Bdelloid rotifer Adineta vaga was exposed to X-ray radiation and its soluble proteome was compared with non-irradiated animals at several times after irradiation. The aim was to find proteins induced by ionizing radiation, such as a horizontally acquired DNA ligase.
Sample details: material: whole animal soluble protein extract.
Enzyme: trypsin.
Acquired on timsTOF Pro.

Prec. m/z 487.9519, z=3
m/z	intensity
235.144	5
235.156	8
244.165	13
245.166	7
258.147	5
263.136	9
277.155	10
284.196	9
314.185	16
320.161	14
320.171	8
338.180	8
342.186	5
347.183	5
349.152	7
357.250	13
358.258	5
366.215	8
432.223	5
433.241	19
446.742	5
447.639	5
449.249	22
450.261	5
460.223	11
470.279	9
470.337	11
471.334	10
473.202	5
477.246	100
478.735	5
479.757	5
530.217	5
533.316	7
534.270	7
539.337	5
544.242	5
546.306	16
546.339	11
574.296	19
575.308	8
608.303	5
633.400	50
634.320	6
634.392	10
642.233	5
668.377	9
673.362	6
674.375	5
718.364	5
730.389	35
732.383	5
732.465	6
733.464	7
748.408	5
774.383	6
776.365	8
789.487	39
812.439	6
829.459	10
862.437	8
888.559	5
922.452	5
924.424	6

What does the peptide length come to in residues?
13 residues in total.

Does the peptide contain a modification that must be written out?
No, none.

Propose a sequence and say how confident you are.
KGQYPVGVYILPK [0.99]

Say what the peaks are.
244.165: y2 | 357.250: y3 | 470.337: y4 | 633.400: y5 | 732.465: y6 | 789.487: y7 | 888.559: y8 | 314.185: b3 | 477.246: b4 | 574.296: b5 | 673.362: b6 | 730.389: b7 | 829.459: b8 | 460.223: b4-NH3 | 812.439: b8-NH3 | 449.249: a4 | 546.306: a5 | 277.155: internal YI | 320.161: internal GVY | 349.152: internal GQY

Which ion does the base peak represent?
You are looking at b4 at m/z 477.246, which corresponds to the first 4 residues (KGQY), charge 1+.